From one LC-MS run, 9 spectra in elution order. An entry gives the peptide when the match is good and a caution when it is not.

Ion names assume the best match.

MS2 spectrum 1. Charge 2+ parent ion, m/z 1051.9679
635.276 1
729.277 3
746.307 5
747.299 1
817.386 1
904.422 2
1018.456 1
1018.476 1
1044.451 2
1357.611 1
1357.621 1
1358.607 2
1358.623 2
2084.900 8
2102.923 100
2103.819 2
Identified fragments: 817.39: y7; 904.42: y8; 1018.48: y9; 1357.62: y12; 746.31: b7; 729.28: b7-NH3; 2102.92: prec; 1358.62: y12 isotope
Candidates:
- NNTSNSQPQNNSNQQQSGR [0.60]
- something unlisted [0.40]

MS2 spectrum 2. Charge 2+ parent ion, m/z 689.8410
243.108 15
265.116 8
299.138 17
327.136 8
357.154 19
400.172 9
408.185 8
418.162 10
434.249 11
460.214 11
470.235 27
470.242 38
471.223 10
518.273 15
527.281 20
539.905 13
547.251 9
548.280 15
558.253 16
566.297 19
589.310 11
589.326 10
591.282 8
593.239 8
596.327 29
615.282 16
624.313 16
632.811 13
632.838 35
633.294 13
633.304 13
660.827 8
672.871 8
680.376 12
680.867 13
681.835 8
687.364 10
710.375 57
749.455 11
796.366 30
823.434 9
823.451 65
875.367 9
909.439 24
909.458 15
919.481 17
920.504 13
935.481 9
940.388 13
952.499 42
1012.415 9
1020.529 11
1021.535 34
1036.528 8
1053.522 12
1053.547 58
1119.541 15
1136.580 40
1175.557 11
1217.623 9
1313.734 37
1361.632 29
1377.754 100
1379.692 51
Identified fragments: 633.30: y5; 796.37: y6; 1136.58: y9; 632.81: y10^2; 243.11: b2; 357.15: b3; 470.24: b4; 909.44: b7; 1175.56: b9; 615.28: y5-H2O; 1119.54: y9-NH3; 624.31: y10-NH3^2; 566.30: b5-NH3; 593.24: int YYHE
Candidates:
- NQNLIYYHEGK [0.99]
Backbone bonds with an ion: 8 of 10
Order taken from the database: H8-E9, G10-K11
Looks chimeric with: YYTELNANVHR/2 at m/z 690.34, with 327.14: b2; 596.33: y5; 710.38: y6; 823.45: y7; 952.50: y8; 1053.55: y9

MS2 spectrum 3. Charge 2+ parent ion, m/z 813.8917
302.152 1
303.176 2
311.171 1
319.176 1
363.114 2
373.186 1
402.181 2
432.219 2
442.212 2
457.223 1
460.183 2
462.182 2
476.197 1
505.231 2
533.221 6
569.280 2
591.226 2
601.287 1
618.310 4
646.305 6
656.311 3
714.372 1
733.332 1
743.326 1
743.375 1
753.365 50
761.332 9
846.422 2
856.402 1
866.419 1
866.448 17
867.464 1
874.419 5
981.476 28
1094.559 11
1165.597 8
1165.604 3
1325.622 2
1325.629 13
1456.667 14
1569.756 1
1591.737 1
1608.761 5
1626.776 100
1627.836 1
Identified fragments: 303.18: y2; 432.22: y3; 569.28: y4; 656.31: y5; 753.37: y6; 866.45: y7; 981.48: y8; 1094.56: y9; 1165.60: y10; 1325.63: y11; 1456.67: y12; 1569.76: y13; 302.15: b3; 462.18: b4; 533.22: b5; 646.31: b6; 761.33: b7; 874.42: b8; 743.33: b7-H2O; 856.40: b8-H2O; 618.31: a6; 733.33: a7; 846.42: a8; 1626.78: prec; 363.11: int MC[+57.0215]A; 460.18: int C[+57.0215]AID; 476.20: int LMC[+57.0215]A
Candidates:
- GLMC[+57.0215]AIDLPSHEQR [0.99]
Backbone bonds with an ion: 12 of 13
Species: Chryseobacterium nematophagum
Order taken from the database: Q13-R14

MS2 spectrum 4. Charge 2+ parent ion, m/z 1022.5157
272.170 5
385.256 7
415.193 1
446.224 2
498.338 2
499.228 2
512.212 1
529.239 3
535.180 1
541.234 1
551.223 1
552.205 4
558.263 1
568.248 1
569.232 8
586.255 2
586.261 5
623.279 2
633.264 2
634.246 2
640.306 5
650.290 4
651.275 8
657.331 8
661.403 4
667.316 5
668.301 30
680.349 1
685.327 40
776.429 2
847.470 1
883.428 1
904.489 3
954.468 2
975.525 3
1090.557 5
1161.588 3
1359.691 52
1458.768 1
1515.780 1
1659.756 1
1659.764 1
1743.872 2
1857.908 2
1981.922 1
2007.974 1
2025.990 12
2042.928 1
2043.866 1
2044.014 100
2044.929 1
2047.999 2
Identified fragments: 272.17: y2; 385.26: y3; 498.34: y4; 661.40: y5; 776.43: y6; 847.47: y7; 904.49: y8; 975.53: y9; 1090.56: y10; 1161.59: y11; 1359.69: y13; 680.35: y13^2; 1458.77: y14; 1515.78: y15; 1743.87: y17; 1857.91: y18; 415.19: b4; 529.24: b5; 586.26: b6; 685.33: b7; 883.43: b9; 954.47: b10; 1659.76: b17; 512.21: b5-NH3; 568.25: b6-H2O; 569.23: b6-NH3; 667.32: b7-H2O; 668.30: b7-NH3; 558.26: a6; 657.33: a7; 2044.01: prec
Candidates:
- VSNNNGVPTADAGADYIIPR [0.99]
Backbone bonds with an ion: 16 of 19
Order taken from the database: V1-S2, P8-T9, P19-R20

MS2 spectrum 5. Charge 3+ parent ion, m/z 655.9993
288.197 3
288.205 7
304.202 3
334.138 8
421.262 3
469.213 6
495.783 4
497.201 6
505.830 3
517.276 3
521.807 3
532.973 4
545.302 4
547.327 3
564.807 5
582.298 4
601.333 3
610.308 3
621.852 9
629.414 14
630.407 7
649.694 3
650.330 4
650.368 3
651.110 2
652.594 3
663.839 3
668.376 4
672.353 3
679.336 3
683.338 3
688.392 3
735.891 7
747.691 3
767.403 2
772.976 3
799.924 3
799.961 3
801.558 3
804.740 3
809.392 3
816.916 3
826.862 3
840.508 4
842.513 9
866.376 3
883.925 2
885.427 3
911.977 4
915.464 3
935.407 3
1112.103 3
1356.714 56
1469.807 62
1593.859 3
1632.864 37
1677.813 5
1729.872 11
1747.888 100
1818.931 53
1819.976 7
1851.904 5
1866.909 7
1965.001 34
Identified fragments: 288.21: y2; 601.33: y5; 564.81: y9^2; 1356.71: y11; 1469.81: y12; 1632.86: y13; 1747.89: y14; 1818.93: y15; 334.14: b3; 497.20: b4; 683.34: b11^2; 1729.87: y14-H2O; 610.31: b10-NH3^2; 650.33: prec-NH3^3
Candidates:
- FADYIDLIEREPTDLR [0.99]
Backbone bonds with an ion: 8 of 15
Order taken from the database: D6-L7, I8-E11, P12-D14, L15-R16

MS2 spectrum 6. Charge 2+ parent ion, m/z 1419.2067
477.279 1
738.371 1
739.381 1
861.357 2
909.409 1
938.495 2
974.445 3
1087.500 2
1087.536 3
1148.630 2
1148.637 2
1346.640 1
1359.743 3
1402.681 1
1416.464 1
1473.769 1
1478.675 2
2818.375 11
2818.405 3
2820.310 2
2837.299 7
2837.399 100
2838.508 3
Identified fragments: 738.37: y7; 938.50: y9; 1148.63: y11; 1473.77: y14; 861.36: b9; 974.45: b10; 1087.54: b11; 1478.68: b14; 2837.40: prec
Candidates:
- AASIDNSSDLIYNNPNPISLNFTAASK [0.90]
Backbone bonds with an ion: 8 of 26
Species: Chryseobacterium nematophagum
Order taken from the database: A1-D9, Y12-N13, P15-N16, P17-I18, S19-L20, N21-K27

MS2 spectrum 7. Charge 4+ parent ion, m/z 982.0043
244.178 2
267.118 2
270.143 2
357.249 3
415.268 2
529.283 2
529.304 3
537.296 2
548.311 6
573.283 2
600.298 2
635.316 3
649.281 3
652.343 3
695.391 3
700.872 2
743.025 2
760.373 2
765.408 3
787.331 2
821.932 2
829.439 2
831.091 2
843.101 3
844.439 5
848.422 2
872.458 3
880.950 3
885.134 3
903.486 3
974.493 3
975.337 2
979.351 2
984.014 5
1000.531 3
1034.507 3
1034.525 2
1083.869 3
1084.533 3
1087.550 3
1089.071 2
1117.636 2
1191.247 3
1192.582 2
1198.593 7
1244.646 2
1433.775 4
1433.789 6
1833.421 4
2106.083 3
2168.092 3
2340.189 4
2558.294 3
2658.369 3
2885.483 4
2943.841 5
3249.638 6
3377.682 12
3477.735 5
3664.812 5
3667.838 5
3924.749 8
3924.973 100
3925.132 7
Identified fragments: 357.25: y3; 903.49: y8; 1034.53: y9; 1198.59: y21^2; 3249.64: y29; 1083.87: y29^3; 3377.68: y30; 3664.81: y33; 548.31: b5; 765.41: b14^2; 829.44: b15^2; 2106.08: b19; 1089.07: b20^2; 2340.19: b21; 2558.29: b23; 600.30: b11-NH3^2; 635.32: b12-H2O^2; 3924.97: prec
Candidates:
- FISTVKPADQEANKQTLAYAYFAVAYMSKDTDLPK [0.90]
Backbone bonds with an ion: 12 of 34
Order taken from the database: F1-I2, S3-V5, P7-K14, T16-Y19, F22-A23, V24-Y26, S28-D32, L33-K35

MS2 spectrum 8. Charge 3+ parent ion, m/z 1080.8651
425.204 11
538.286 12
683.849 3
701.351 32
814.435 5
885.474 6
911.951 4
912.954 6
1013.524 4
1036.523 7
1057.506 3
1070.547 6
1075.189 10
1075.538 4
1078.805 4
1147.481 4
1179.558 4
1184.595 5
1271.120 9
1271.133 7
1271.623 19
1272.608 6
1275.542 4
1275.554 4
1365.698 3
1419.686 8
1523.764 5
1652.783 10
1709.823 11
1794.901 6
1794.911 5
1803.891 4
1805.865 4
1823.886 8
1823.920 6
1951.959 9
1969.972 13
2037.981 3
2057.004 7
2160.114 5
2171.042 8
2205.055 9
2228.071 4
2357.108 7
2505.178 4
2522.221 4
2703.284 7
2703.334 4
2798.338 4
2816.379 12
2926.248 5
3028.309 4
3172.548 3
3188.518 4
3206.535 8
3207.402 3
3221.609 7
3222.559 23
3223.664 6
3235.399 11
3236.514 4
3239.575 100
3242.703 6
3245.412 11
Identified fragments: 425.20: y3; 538.29: y4; 701.35: y5; 814.44: y6; 885.47: y7; 1013.52: y8; 1070.55: y9; 1184.60: y10; 1271.62: y11; 2205.06: y20; 1036.52: b9; 1365.70: b12; 1523.76: b14; 1652.78: b15; 1709.82: b16; 911.95: b17^2; 1969.97: b18; 2057.00: b19; 2171.04: b20; 2228.07: b21; 2703.28: b25; 2816.38: b26; 1805.87: b17-NH3; 1951.96: b18-H2O; 2522.22: b24-H2O; 2798.34: b26-H2O; 1075.19: prec-NH3^3
Candidates:
- FREAGNFTISLEGTEGLFSNGQAIYLYDK [0.99]
Backbone bonds with an ion: 15 of 28
Species: Chryseobacterium nematophagum
Order taken from the database: F1-I9, S10-E12, G13-T14, Y27-K29

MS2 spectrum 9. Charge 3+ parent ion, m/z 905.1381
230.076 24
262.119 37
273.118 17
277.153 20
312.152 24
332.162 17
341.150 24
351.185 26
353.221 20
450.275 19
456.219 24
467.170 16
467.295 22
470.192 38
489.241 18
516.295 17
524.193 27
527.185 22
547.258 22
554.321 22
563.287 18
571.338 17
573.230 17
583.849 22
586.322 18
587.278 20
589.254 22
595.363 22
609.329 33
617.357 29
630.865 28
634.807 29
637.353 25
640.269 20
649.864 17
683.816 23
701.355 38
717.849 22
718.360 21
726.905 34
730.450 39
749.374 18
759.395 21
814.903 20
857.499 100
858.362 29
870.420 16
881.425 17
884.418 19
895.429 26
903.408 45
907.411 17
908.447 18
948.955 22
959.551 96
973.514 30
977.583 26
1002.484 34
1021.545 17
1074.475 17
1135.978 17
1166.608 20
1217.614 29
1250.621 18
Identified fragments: 617.36: y5; 730.45: y6; 959.55: y9; 1217.61: y11; 609.33: y11^2; 1166.61: y21^2; 1250.62: b12; 649.86: y12-H2O^2; 759.40: y14-NH3^2
Candidates:
- GLNPIPSEELEAFVEETGALILDTR [0.90]
Backbone bonds with an ion: 6 of 24
Order taken from the database: G1-P4, I5-A12, F13-V14, T17-A19, I21-R25

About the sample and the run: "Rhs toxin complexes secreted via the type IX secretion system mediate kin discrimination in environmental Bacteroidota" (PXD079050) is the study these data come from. The sample analysed here came from Chryseobacterium nematophagum. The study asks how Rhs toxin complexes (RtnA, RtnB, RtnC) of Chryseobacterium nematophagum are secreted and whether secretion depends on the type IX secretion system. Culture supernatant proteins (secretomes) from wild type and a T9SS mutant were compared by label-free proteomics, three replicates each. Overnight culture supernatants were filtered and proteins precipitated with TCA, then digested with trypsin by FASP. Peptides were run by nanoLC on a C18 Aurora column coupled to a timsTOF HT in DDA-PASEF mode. Sample details: material: culture supernatant (secreted proteins); genotype: wild type; time: overnight culture; extract: TCA precipitation. Enzymatic digestion was performed using trypsin. Instrument = timsTOF HT.